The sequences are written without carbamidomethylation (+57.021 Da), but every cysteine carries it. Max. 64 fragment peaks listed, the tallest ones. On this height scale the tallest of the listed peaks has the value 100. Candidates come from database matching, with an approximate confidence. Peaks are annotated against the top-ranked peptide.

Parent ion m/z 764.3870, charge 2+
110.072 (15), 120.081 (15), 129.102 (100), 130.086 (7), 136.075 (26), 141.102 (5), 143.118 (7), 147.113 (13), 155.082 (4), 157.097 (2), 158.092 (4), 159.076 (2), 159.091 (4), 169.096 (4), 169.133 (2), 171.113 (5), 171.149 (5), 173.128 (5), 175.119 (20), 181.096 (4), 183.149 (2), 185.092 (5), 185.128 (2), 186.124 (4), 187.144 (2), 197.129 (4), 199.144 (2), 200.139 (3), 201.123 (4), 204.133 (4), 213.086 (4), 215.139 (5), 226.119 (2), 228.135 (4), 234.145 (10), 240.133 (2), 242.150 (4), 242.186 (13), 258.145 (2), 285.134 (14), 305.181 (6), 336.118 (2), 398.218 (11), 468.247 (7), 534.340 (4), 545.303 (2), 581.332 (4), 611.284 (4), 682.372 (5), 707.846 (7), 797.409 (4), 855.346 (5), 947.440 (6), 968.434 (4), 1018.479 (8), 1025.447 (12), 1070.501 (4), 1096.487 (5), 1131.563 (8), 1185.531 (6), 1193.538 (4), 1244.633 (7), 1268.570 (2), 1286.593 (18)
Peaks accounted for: 147.113 y1; 234.145 y2; 305.181 y3; 468.247 y4; 581.332 y5; 682.372 y6; 797.409 y7; 1070.501 y9; 1185.531 y10; 1286.593 y11; 707.846 y12²⁺; 242.186 b2; 545.303 b5; 947.440 b8; 129.102 y1-H2O; 130.086 y1-NH3; 1268.570 y11-H2O; 136.075 imm Y; 159.091 imm W
Sequences that fit:
* IKTDSWDTLYASK (prob. 99%)
Modifications: none
Molecular formula: C69H106N16O23
Theoretical neutral mass: 1526.7617 Da
Bond coverage: 12 of 12
Protein: Strictosidine synthase conserved region domain-containing protein (PHATRDRAFT_44479, B7FU94)
Residues: 251-263
Organism: Phaeodactylum tricornutum
Measured neutral mass: 1526.759 Da

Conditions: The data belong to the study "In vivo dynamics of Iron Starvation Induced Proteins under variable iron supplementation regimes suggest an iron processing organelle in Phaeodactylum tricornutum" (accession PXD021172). The analysed material came from Phaeodactylum tricornutum. Conditions of this sample: material: cells. Protease for the digest: trypsin. Acquired on Q Exactive Plus.